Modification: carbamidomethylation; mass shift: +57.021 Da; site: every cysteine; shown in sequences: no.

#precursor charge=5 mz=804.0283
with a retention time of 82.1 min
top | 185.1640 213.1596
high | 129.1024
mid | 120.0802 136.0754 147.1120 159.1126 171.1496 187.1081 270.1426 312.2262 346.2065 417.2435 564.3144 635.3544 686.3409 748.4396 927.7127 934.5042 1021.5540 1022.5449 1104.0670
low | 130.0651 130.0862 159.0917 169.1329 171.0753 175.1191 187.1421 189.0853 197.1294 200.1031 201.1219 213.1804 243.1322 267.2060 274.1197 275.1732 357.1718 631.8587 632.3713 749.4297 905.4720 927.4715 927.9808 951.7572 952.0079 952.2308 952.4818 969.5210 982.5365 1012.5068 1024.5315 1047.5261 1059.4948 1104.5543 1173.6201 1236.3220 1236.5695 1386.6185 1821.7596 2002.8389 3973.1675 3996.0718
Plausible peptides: {"LVVSTSCSLLHTAVDLINETKLDDEIKSWLAFAAQK": "high"}
Molecular formula: C179H291N45O57S
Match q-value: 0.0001
Source protein: 5-methyltetrahydropteroyltriglutamate--homocysteine methyltransferase 1 (MS1, O50008)
Protein positions: 322-357
Organism: Arabidopsis thaliana
Neutral mass: 4015.105 Da
Explained peaks: 147.1120 = y1; 275.1732 = y2; 346.2065 = y3; 417.2435 = y4; 564.3144 = y5; 635.3544 = y6; 748.4396 = y7; 934.5042 = y8; 1021.5540 = y9; 631.8587 = y11++; 982.5365 = y17++; 1104.0670 = y19++; 213.1596 = b2; 312.2262 = b3; 129.1024 = y1-H2O; 130.0862 = y1-NH3; 185.1640 = a2; 159.1126 = int VS-CO; 171.0753 = int ST-H2O; 187.1081 = int VS; 189.0853 = int ST; 200.1031 = int AQ; 201.1219 = int SL; 243.1322 = int EI; 274.1197 = int SW; 120.0802 = F immonium; 159.0917 = W immonium

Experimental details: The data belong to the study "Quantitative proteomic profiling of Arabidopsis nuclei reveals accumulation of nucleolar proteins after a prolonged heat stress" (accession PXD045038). Taxon: Arabidopsis thaliana. The sample: strain: Col-0; material: seedling nuclei; time: 15-day-old seedlings; medium: MS medium with 1% sucrose; extract: nuclear protein extract. Peptides were produced with trypsin as the protease. The instrument was Q Exactive Plus.